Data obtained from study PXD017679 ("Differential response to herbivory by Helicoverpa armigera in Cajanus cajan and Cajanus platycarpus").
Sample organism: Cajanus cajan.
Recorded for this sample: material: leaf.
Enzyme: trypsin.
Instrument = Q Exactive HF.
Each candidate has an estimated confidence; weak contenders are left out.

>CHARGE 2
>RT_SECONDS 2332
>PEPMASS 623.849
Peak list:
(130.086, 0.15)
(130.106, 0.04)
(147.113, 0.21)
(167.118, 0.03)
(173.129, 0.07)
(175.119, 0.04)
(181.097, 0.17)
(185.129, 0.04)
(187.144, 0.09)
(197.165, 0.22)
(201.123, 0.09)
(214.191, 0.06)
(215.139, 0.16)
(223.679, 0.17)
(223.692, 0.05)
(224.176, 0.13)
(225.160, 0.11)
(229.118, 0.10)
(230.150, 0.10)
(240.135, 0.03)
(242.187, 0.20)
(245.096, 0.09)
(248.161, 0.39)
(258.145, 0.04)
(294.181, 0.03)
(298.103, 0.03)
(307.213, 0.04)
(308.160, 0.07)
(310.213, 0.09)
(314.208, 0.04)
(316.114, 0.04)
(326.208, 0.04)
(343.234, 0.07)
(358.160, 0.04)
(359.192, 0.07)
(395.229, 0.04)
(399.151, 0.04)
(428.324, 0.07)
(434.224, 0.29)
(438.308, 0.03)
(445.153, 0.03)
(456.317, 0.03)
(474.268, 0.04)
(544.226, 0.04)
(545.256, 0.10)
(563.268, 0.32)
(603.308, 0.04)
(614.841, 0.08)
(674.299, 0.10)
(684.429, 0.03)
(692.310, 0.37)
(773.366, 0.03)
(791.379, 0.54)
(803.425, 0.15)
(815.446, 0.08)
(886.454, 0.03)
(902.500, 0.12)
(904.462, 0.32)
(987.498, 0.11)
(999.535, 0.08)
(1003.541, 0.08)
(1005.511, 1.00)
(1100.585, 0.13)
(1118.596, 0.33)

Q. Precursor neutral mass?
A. 1245.683 Da, from (m/z − 1.00728) × 2.

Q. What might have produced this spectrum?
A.
#1 KLTIVEEGETK | 0.99

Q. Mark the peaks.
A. 147.113 -> y1+ | 248.161 -> y2+ | 434.224 -> y4+ | 563.268 -> y5+ | 692.310 -> y6+ | 791.379 -> y7+ | 904.462 -> y8+ | 1005.511 -> y9+ | 1118.596 -> y10+ | 242.187 -> b2+ | 343.234 -> b3+ | 456.317 -> b4+ | 684.429 -> b6+ | 999.535 -> b9+ | 1100.585 -> b10+ | 130.086 -> y1-NH3+ | 230.150 -> y2-H2O+ | 359.192 -> y3-H2O+ | 545.256 -> y5-H2O+ | 674.299 -> y6-H2O+ | 773.366 -> y7-H2O+ | 886.454 -> y8-H2O+ | 987.498 -> y9-H2O+ | 224.176 -> b2-H2O+ | 225.160 -> b2-NH3+ | 326.208 -> b3-NH3+ | 438.308 -> b4-H2O+ | 214.191 -> a2+ | 428.324 -> a4+ | 614.841 -> p-H2O++ | 187.144 -> internal-LT-CO | 201.123 -> internal-VE-CO | 215.139 -> internal-LT | 229.118 -> internal-VE | 298.103 -> internal-EEG-H2O | 314.208 -> internal-TIV | 316.114 -> internal-EEG | 358.160 -> internal-VEE | 445.153 -> internal-EEGE
Probable second peptide in the scan: M(ox)PTVSIEQAQK/2 at m/z 624.32, with 245.096 -> b2+ | 474.268 -> y4+ | 603.308 -> y5+ | 803.425 -> y7+ | 902.500 -> y8+ | 1003.541 -> y9+